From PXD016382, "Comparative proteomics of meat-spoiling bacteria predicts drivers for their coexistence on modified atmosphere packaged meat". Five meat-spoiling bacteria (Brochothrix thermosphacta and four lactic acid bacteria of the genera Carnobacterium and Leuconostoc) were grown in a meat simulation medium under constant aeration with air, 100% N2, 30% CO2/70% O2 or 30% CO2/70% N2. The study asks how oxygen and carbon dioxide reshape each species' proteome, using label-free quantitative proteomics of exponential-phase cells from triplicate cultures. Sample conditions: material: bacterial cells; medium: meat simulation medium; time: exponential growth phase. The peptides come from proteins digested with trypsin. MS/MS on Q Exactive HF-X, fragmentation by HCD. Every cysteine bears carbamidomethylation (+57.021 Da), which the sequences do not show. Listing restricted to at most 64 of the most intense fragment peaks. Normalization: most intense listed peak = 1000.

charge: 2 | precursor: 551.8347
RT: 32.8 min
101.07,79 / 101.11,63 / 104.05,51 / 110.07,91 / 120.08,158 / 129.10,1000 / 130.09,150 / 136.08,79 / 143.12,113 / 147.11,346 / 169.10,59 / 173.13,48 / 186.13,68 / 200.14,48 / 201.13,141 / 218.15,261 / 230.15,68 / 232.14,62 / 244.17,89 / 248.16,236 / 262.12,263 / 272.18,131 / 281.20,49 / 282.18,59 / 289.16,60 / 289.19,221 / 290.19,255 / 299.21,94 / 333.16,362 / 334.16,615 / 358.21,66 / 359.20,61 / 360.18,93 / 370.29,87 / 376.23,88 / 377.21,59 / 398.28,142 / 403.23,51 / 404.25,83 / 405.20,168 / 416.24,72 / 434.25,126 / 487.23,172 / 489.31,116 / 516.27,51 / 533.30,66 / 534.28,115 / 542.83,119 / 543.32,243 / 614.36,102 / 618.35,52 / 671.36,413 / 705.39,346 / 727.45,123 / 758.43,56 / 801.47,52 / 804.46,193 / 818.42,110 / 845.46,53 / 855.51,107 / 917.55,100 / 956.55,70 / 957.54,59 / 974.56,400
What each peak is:
- 147.11: y1
- 248.16: y2
- 376.23: y3
- 489.31: y4
- 618.35: y5
- 705.39: y6
- 804.46: y7
- 917.55: y8
- 974.56: y9
- 186.13: b2
- 299.21: b3
- 398.28: b4
- 614.36: b6
- 727.45: b7
- 855.51: b8
- 956.55: b9
- 129.10: y1-H2O
- 130.09: y1-NH3
- 230.15: y2-H2O
- 358.21: y3-H2O
- 359.20: y3-NH3
- 957.54: y9-NH3
- 169.10: b2-NH3
- 281.20: b3-H2O
- 282.18: b3-NH3
- 101.11: a1
- 370.29: a4
- 542.83: precursor-H2O(2+)
- 543.32: precursor-NH3(2+)
- 101.07: Q immonium
ID: KGLVSEIQTK
Chance of being right: 0.99
Modifications: none | Backbone bonds with an ion: 9 of 9 | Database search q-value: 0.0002 | Neutral mass: 1101.655 Da | Stretches of unproven order: none